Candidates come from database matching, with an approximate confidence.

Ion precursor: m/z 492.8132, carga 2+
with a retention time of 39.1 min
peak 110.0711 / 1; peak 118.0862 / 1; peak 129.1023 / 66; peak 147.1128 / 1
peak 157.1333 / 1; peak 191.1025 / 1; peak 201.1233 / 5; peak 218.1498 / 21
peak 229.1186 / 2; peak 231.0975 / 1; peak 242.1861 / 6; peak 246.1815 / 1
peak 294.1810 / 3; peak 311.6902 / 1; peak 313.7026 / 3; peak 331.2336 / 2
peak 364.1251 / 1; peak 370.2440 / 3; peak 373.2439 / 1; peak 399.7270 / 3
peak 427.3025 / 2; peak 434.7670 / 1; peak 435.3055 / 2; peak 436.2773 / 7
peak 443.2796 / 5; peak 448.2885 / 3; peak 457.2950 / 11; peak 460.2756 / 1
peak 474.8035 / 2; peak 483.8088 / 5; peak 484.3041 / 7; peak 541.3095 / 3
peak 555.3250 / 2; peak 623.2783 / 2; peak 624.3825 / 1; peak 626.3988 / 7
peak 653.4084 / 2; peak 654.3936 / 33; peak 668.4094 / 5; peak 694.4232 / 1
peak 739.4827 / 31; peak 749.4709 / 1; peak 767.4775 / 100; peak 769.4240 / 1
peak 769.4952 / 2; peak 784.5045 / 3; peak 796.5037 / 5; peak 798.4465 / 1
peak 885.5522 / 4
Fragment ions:
ion	m/z
y2-NH3+	201.1233
y2+	218.1498
int LK	242.1861
y3+	331.2336
y8-NH3++	434.7670
y8++	443.2796
b8++	448.2885
precursor-H2O++	483.8088
precursor-NH3++	484.3041
b5+	541.3095
int PRTSL	555.3250
a6+	626.3988
b6+	654.3936
int PRTSLL	668.4094
a7+	739.4827
b7-H2O+	749.4709
b7+	767.4775
y8+	885.5522
Putative peptide: VPRTSLLKA
Confidence: secure, 99%
Other candidates: none close
Elemental formula: C44H81N13O12
Calculated mass: 983.6128 Da
Mass error: -0.9 ppm
Intensity explained: 64%
Source protein: Ras-interacting protein 1 (RASIP1, Q5U651)
Residues: 841-849
Taxon: Homo sapiens
Residues whose order the peaks leave open: P2-S5

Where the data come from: Species: Homo sapiens. Sample details: extract: HLA-I bound peptides (immunoprecipitation). Enzyme: none (no digestion step). Data were collected with HCD fragmentation on Orbitrap Fusion Lumos.